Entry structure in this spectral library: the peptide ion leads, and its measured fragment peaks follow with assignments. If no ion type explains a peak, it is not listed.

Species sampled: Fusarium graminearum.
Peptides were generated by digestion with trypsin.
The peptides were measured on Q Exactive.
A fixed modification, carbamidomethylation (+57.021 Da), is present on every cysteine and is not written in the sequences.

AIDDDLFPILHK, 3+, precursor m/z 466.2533
110.0718 19 Imm-H
120.0813 100 Imm-F
129.1026 9 y1-18
130.0867 4 y1-17
147.1129 6 y1
157.1340 83 a2
185.1290 14 b2
266.1620 19 y2-18
284.1721 38 y2
300.1569 4 b3
304.2000 10 y5^2+
324.2274 5 internal PIL
346.0887 71 internal DDD
364.2354 2 internal ILH
379.2452 3 y3-18
397.2567 19 y3
415.1836 3 b4
459.1726 17 internal IDDD
461.2873 11 internal PILH
502.2136 3 a5
510.3434 7 y4
512.2018 4 b5-18
530.2102 15 b5
607.3945 60 y5
754.4626 20 y6
867.5408 3 y7
Assignment confidence: very high, 99%

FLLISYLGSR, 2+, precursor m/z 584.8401
86.0972 62 Imm-L/I
112.0873 1 Imm-R-17
120.0813 78 Imm-F
136.0760 3 Imm-Y
158.0928 4 y1-17
175.1196 7 y1
199.1813 23 internal LL-28
201.1237 2 internal IS
223.1086 3 internal SY-28
227.1758 10 internal LL
233.1655 100 a2
245.1256 2 y2-17
251.1031 4 internal SY
261.1603 96 b2
296.1958 2 internal LIS-18
302.1458 5 y3-17
314.2071 2 internal LIS
319.1728 11 y3
346.1751 2 internal ISY-18
364.1887 3 internal ISY
374.2445 20 b3
415.2303 5 y4-17
432.2583 10 y4
477.2724 2 internal LISY
595.3212 19 y5
664.3410 3 y6-18
665.3301 3 y6-17
682.3536 99 y6
777.4324 2 y7-18
795.4381 71 y7
890.5067 3 y8-18
908.5220 83 y8
1021.6130 6 y9
Assignment confidence: very high, 99%

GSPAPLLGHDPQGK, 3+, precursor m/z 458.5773
101.0715 6 Imm-Q
110.0719 25 Imm-H
117.0665 36 a2
129.1027 22 y1-18
130.0866 10 y1-17
141.1026 85 internal PA-28
145.0612 28 b2
147.1131 14 y1
169.0977 56 internal PA
183.1497 50 internal PL-28
185.0925 4 internal SP
186.1240 5 y2-18
187.1078 6 y2-17
204.1348 23 y2
211.1448 41 internal PL
224.1046 6 b3-18
226.1196 18 internal PQ
242.1142 3 b3
253.0948 6 internal HD
266.1518 4 internal PAP
282.1809 5 internal APL
283.1412 4 internal PQG
308.1718 3 internal LGH
310.1150 11 internal GHD
315.1670 6 y3-17
324.2281 8 internal PLL
332.1922 3 y3
341.1725 10 y6^2+
369.6811 8 y7^2+
379.2352 9 internal PAPL
381.2499 4 internal PLLG
410.5598 5 y12^3+
410.8929 6 y12^3+ 13C
411.2348 9 y4-18
412.2203 5 y4-17
423.2000 13 internal LGHD
426.2238 22 y8^2+
429.2466 100 y4
482.7654 12 y9^2+
492.3192 3 internal PAPLL
518.3130 5 internal PLLGH
522.2875 3 y10-18^2+
522.7800 4 y10-17^2+
531.2922 75 y10^2+
544.2726 16 y5
566.8091 17 y11^2+
633.3366 38 internal PLLGHD
663.3201 3 y6-18
681.3344 13 y6
738.3561 38 y7
851.4391 39 y8
964.5230 12 y9
1061.5817 8 y10
Assignment confidence: very high, 99%

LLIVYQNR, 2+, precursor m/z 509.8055
86.0973 100 Imm-L/I
136.0760 7 Imm-Y
175.1203 6 y1
185.1655 6 internal IV-28
199.1810 58 a2
213.1602 6 internal IV
227.1760 47 b2
272.1361 2 y2-17
289.1624 4 y2
340.2604 5 b3
400.1951 3 y3-17
417.2222 7 y3
563.2550 4 y4-17
580.2843 37 y4
679.3541 45 y5
792.4397 50 y6
905.5174 4 y7
Assignment confidence: very high, 99%

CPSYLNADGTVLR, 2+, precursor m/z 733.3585
133.0433 22 a1
136.0761 32 Imm-Y
157.0974 4 internal PS-28
158.0928 4 y1-17
167.0820 14 internal PS-18
175.1198 28 y1
183.1128 2 internal TV-18
185.0925 12 internal PS
186.0877 2 internal NA
201.1234 4 internal TV
223.1084 15 internal SY-28
228.1358 4 internal LN
230.0969 15 a2
233.0923 2 internal SY-18
240.0808 5 b2-18
251.1030 12 internal SY
258.0910 25 b2
271.1776 7 y2-17
288.2032 5 y2
327.1123 34 b3-18
330.1461 9 internal PSY-18
345.1234 50 b3
348.1556 13 internal PSY
387.2718 5 y3
461.2411 6 internal PSYL
480.1936 11 a4
490.1763 21 b4-18
508.1869 12 b4
545.3418 66 y5
593.2745 7 a5
621.2670 3 b5
644.3366 2 y12-18^2+
653.3445 13 y12^2+
660.3695 28 y6
724.3572 19 prec-18^2+
731.4081 34 y7
828.4281 10 y8-17
845.4497 100 y8
941.5028 6 y9-17
958.5339 89 y9
1121.6001 40 y10
1190.6108 5 y11-18
1208.6346 48 y11
1305.6740 8 y12
Assignment confidence: very high, 99%

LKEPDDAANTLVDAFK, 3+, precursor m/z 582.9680
129.1026 83 y1-18
130.0866 12 y1-17
143.0818 4 internal AA
147.1132 20 y1
185.1647 4 internal LV-28
186.0876 5 internal AN
187.0719 5 internal DA
187.1441 10 internal TL-28
188.1036 6 internal NT-28
198.0879 6 internal NT-18
213.0866 11 internal PD
213.1584 4 internal LV
215.1032 8 internal VD
215.1397 4 internal TL
216.0985 7 internal NT
240.1340 8 internal KE-18
242.1866 23 b2
258.1447 5 internal KE
276.1709 5 y2-18
286.1393 29 internal VDA
294.1816 29 y2
311.1718 5 internal NTL-18
328.1144 22 internal PDD
328.1873 7 internal LVD
329.1830 7 internal NTL
334.1384 4 internal DAF
349.6705 4 b6^2+
353.2168 6 b3-18
355.1996 3 internal KEP
365.2186 37 y3
371.2304 29 b3
385.1908 9 b7^2+
399.1506 20 internal PDDA
399.2267 4 internal LVDA
433.2096 4 internal VDAF
445.2437 14 y8-18^2+
445.7362 10 y8-17^2+
457.1554 4 internal EPDD
470.1891 8 internal PDDAA
480.2470 52 y4
519.2496 5 b10-18^2+
579.3152 100 y5
679.8302 5 y13-18^2+
680.3314 11 b6-18
692.4005 59 y6
698.3365 20 b6
751.3614 8 b7-18
769.3715 26 b7
793.4474 32 y7
822.4020 7 b8-18
840.4130 20 b8
889.4780 15 y8-18
890.4658 27 y8-17
907.4944 27 y8
954.4641 13 b9
960.5094 10 y9-18
961.5070 15 y9-17
978.5198 6 y9
1031.5485 4 y10-18
1037.5026 5 b10-18
1055.5002 10 b10
1262.5859 4 y12-17
Assignment confidence: very high, 99%